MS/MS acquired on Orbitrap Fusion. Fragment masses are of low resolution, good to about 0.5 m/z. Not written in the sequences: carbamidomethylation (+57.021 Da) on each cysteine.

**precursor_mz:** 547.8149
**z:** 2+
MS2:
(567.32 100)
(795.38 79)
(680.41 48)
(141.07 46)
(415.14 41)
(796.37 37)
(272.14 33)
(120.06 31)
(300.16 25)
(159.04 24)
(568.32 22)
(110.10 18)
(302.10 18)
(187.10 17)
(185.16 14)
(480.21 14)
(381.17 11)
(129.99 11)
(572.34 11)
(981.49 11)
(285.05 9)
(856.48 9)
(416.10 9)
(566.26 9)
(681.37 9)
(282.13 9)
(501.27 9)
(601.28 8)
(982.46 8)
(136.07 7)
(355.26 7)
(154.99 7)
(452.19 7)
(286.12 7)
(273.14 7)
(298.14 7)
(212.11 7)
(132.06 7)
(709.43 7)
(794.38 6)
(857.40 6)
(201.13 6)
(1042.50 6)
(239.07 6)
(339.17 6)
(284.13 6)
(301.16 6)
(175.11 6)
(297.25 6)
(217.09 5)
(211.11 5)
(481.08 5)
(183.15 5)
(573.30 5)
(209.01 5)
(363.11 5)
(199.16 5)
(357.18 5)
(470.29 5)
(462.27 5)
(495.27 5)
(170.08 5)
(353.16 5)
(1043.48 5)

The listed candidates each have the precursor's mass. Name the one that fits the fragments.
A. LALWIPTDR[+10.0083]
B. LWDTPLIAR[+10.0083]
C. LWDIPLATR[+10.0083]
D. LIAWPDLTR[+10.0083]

Option C, LWDIPLATR[+10.0083]. In terms of matched b and y ions, the counts are 5 for A, 6 for B, 11 for C and 4 for D.

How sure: 99%
What each peak is: Imm-W 159.04, y1 185.16, a2 272.14, b2-H2O 282.13, y5++ 284.13, y2 286.12, b2 300.16, y3-H2O 339.17, y3 357.18, b3 415.14, b3 iso1 416.10, y4-H2O 452.19, y4 470.29, y5 567.32, y5 iso1 568.32, y6 680.41, y6 iso1 681.37, y7 795.38, y7 iso1 796.37, y8 981.49, y8 iso1 982.46